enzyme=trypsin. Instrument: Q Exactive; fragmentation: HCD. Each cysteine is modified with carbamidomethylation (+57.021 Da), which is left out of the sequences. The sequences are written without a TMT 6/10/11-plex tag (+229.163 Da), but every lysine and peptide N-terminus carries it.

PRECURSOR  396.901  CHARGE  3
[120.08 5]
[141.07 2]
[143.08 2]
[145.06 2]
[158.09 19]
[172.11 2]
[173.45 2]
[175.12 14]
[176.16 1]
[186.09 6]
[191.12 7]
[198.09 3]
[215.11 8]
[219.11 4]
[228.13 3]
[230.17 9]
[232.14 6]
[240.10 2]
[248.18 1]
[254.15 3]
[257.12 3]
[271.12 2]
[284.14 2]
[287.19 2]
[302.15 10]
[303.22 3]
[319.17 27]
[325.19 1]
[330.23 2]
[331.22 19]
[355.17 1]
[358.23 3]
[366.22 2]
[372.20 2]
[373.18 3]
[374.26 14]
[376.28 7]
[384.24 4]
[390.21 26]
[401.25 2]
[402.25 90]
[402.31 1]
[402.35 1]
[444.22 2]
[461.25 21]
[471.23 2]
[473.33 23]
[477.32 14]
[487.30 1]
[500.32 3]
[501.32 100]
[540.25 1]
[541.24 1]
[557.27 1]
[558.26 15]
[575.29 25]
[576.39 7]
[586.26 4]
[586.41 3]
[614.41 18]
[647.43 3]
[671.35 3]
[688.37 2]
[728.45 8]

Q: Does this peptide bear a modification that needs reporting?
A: No, none to report.

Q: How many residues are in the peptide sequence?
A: A total of 10 residues.

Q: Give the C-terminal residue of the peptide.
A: R = arginine.

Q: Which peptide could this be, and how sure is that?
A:
  TAVINAASGR - 99%

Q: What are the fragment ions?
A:
int. AA: 143.08
int. SG: 145.06
y1-17: 158.09
y1: 175.12
int. NA: 186.09
y2-17: 215.11
int. IN: 228.13
whole tag: 230.17
y2: 232.14
int. NAA: 257.12
y3-17: 302.15
a1: 303.22
y3: 319.17
b1: 331.22
y4-18: 372.20
y4-17: 373.18
a2: 374.26
b2-18: 384.24
y4: 390.21
b2: 402.25
y5-17: 444.22
y5: 461.25
a3: 473.33
b3: 501.32
y6-17: 558.26
y6: 575.29
a4: 586.41
b4: 614.41
y7-17: 671.35
y7: 688.37
b5: 728.45